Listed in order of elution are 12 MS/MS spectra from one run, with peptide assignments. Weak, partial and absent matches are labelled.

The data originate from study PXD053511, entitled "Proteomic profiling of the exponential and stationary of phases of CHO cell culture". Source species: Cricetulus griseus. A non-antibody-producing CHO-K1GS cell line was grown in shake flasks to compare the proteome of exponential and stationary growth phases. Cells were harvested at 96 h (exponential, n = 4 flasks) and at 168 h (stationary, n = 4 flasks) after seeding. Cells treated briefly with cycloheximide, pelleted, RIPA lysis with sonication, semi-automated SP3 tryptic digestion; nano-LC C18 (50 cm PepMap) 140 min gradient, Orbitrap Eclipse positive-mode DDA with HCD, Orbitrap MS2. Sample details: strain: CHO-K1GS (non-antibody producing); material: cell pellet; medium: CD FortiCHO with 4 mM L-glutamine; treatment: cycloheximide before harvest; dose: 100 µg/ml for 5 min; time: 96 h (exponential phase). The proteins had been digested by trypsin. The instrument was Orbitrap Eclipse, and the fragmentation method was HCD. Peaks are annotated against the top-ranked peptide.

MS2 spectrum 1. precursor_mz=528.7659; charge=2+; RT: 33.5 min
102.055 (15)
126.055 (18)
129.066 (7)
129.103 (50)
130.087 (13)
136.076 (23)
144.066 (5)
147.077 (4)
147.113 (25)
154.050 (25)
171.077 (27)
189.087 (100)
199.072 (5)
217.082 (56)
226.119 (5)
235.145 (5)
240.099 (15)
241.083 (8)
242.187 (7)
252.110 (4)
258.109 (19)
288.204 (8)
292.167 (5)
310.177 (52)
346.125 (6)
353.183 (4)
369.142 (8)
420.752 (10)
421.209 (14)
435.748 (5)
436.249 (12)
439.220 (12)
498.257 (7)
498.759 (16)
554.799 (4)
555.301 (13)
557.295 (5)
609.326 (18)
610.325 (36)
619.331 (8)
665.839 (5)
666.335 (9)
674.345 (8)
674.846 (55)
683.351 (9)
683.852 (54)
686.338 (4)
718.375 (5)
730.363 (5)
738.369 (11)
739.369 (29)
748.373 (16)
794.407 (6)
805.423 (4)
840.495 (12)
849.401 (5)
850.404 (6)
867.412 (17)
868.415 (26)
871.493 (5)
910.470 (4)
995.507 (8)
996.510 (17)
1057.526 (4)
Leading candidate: no confident match
Part of the spectrum fits: SEEQLKEEGIEYK, 3+, precursor 527.93. Ions: y(1) 147.113, b(2) 217.082, y(2) 310.177, b(3) 346.125, y(3) 439.220, y(5) 609.326, y(6) 738.369, y(7) 867.412, y(8) 995.507

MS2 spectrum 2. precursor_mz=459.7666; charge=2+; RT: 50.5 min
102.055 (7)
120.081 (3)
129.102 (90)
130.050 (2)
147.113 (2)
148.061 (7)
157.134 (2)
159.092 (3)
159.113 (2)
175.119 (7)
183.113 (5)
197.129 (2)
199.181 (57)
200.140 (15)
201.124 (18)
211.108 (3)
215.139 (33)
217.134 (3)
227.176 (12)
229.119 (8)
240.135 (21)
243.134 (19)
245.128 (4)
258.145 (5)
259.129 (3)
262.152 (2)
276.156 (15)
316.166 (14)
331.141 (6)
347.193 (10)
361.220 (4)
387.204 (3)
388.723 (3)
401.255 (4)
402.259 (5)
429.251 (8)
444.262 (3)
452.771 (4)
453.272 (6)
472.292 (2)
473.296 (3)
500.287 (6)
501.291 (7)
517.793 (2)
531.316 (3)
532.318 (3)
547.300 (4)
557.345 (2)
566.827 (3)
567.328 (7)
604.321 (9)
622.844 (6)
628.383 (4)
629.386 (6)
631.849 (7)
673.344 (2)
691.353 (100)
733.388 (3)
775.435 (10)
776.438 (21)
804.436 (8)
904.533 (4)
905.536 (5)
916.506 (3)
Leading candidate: not identified

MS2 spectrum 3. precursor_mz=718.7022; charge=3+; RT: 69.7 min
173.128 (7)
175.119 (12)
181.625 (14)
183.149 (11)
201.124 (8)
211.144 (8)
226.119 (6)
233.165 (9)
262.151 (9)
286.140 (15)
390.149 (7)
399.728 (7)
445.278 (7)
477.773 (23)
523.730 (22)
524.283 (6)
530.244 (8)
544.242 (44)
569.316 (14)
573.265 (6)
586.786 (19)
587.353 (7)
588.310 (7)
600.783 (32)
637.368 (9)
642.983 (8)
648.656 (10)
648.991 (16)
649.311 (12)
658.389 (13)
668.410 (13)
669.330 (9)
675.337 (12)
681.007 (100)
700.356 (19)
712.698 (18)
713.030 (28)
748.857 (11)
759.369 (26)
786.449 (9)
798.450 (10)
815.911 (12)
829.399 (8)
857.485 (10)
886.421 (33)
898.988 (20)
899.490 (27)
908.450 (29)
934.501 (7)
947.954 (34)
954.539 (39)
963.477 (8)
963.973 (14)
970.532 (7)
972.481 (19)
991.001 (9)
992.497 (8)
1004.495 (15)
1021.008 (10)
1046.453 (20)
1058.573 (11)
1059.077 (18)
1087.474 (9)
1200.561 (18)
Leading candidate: no reliable match

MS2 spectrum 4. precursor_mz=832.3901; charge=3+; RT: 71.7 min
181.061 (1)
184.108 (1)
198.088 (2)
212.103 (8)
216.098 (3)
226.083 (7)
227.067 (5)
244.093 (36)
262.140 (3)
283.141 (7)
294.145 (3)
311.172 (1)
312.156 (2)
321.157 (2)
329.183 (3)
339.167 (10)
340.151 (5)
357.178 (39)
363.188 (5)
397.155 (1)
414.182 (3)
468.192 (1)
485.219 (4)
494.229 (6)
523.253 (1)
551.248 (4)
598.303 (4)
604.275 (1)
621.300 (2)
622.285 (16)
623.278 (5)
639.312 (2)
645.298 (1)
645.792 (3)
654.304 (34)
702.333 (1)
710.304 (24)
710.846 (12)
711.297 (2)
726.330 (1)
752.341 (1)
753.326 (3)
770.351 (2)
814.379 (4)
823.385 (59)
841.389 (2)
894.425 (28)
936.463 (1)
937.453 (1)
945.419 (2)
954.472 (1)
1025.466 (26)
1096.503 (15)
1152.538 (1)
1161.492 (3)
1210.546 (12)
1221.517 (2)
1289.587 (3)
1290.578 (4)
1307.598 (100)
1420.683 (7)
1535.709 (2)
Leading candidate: not identified

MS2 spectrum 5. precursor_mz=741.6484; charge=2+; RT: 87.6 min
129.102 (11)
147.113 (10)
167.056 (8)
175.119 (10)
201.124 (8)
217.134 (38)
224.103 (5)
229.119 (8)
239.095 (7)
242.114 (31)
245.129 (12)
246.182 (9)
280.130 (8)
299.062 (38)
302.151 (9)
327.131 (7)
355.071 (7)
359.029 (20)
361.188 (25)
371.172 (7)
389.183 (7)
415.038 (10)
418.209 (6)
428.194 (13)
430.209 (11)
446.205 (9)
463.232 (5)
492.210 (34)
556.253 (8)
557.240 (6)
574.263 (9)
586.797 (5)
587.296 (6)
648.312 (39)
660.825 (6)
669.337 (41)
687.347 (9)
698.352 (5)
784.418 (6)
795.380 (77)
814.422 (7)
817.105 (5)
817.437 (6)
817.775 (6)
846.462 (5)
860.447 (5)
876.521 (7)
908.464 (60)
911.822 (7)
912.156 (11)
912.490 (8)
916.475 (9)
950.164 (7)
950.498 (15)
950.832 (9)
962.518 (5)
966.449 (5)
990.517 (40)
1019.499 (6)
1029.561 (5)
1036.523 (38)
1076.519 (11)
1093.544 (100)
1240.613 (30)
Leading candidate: not identified

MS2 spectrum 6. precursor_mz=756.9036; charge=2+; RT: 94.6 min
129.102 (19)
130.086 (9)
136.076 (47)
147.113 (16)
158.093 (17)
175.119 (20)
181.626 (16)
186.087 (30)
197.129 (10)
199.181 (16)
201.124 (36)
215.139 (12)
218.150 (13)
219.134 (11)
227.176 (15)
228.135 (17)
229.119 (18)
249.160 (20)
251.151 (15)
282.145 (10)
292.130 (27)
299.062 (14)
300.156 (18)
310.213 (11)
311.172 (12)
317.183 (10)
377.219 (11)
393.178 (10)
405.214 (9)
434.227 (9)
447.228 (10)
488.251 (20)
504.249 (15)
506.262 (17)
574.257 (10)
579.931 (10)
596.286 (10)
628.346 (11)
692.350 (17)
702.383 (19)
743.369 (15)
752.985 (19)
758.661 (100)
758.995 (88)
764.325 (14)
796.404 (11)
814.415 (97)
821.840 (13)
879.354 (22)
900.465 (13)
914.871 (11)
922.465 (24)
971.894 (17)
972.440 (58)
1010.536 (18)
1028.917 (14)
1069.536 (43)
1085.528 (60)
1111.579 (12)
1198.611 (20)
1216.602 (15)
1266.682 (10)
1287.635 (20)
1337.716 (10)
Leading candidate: unassigned

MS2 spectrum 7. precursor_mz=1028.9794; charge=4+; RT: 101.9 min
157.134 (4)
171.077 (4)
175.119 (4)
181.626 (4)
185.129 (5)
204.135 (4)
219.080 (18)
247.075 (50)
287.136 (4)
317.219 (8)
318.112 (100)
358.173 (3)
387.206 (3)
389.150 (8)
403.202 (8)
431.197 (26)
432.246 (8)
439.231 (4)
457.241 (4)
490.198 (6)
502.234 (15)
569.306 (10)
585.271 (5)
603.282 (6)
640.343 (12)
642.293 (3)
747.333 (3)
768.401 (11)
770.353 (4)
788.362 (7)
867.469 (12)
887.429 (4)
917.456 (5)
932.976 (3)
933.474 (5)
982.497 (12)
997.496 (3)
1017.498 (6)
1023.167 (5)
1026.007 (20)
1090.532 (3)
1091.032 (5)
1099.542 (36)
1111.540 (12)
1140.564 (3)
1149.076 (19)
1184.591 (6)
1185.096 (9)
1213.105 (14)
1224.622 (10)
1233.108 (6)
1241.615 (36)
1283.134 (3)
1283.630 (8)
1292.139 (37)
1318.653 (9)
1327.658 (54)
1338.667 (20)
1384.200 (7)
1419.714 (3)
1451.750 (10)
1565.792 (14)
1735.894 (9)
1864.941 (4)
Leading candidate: none found

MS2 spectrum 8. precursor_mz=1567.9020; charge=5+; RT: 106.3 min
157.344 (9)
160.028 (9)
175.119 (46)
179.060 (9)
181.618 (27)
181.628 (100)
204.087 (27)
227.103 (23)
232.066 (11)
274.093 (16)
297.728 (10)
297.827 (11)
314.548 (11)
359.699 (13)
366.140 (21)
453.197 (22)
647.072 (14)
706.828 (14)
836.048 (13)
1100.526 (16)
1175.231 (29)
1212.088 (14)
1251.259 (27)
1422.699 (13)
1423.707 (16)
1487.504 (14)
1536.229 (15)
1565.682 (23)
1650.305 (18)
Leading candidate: unassigned

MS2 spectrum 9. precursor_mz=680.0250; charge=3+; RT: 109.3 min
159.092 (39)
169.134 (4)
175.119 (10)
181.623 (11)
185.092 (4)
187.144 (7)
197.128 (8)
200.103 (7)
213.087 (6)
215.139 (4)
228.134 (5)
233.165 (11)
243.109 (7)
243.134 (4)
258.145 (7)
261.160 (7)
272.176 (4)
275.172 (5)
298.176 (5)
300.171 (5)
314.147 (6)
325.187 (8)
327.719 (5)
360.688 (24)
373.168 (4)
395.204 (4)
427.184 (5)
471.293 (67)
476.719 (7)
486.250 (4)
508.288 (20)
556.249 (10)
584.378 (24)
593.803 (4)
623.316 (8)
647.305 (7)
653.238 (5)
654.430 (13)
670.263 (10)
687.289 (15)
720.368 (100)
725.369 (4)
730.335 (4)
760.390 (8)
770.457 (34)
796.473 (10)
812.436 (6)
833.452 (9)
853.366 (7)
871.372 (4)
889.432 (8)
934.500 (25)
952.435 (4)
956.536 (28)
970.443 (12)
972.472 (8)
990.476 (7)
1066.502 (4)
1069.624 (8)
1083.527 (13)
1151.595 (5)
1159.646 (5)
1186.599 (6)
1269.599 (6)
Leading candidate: no reliable match
Part of the spectrum fits: NQANQMPSVLWWLPVQK, 3+, precursor 680.36. Ions: b(2) 243.109, y(2) 275.172, b(3) 314.147, y(4) 471.293, b(5) 556.249, y(5) 584.378, b(6) 687.289, y(6) 770.457, b(8) 871.372, y(7) 956.536, b(9) 970.443, y(8) 1069.624, b(10) 1083.527, b(11) 1269.599

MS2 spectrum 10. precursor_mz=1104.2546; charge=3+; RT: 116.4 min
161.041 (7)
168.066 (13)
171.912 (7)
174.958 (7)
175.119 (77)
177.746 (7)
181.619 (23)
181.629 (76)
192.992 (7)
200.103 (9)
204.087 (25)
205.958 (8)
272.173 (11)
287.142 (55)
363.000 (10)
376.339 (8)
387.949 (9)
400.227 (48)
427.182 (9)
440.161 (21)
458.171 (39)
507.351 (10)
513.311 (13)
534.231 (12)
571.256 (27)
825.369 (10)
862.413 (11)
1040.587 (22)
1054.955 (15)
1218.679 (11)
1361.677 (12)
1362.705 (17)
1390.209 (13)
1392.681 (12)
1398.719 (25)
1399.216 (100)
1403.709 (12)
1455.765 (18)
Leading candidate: not identified

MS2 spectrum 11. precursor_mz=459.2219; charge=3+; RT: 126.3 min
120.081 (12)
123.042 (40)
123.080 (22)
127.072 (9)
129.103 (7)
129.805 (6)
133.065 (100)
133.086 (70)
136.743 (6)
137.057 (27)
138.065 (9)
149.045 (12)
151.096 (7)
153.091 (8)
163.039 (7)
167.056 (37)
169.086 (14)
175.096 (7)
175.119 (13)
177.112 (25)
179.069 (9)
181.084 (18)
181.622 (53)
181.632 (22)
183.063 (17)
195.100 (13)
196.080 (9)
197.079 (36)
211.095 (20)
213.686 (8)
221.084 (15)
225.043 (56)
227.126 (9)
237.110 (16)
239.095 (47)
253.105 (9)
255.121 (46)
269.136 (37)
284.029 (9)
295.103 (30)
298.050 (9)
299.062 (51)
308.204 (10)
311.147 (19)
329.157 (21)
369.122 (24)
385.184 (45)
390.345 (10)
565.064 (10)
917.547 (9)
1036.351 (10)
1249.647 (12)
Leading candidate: no confident match

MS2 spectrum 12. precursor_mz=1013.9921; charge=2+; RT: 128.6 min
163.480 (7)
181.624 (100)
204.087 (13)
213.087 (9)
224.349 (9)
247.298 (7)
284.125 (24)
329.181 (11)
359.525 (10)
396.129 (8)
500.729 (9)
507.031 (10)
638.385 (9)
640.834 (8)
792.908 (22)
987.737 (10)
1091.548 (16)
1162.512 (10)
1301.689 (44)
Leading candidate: none found